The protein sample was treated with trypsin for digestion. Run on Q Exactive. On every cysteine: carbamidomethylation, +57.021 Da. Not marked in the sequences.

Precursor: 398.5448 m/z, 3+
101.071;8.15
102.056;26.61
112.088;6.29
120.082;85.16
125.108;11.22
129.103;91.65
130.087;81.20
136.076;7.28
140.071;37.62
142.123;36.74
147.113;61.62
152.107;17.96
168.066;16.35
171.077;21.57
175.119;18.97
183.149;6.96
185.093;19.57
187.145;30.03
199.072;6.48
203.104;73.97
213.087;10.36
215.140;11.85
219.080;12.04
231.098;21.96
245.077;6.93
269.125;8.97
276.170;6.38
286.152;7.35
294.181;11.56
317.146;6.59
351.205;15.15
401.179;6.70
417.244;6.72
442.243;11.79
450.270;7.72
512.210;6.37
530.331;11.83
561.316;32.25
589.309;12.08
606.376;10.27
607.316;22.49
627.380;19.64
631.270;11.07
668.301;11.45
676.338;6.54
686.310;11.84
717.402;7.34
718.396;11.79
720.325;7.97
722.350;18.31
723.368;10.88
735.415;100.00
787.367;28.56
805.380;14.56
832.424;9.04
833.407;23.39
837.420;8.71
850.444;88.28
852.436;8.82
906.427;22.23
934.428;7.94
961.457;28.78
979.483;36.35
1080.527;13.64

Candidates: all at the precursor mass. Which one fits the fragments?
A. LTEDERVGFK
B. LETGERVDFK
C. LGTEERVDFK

A
Matched ions (b and y): 10 for A, 4 for B and 3 for C.

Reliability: secure
Matched peaks: 147.113 is y1+ | 294.181 is y2+ | 351.205 is y3+ | 450.270 is y4+ | 606.376 is y5+ | 735.415 is y6+ | 850.444 is y7+ | 979.483 is y8+ | 1080.527 is y9+ | 215.140 is b2+ | 129.103 is y1-H2O+ | 130.087 is y1-NH3+ | 276.170 is y2-H2O+ | 717.402 is y6-H2O+ | 718.396 is y6-NH3+ | 832.424 is y7-H2O+ | 833.407 is y7-NH3+ | 961.457 is y8-H2O+ | 187.145 is a2+ | 203.104 is int(TE-CO) | 213.087 is int(TE-H2O) | 231.098 is int(TE) | 245.077 is int(ED) | 286.152 is int(ER) | 401.179 is int(DER) | 442.243 is int(ERVG) | 102.056 is immonium E | 112.088 is immonium R-NH3 | 120.082 is immonium F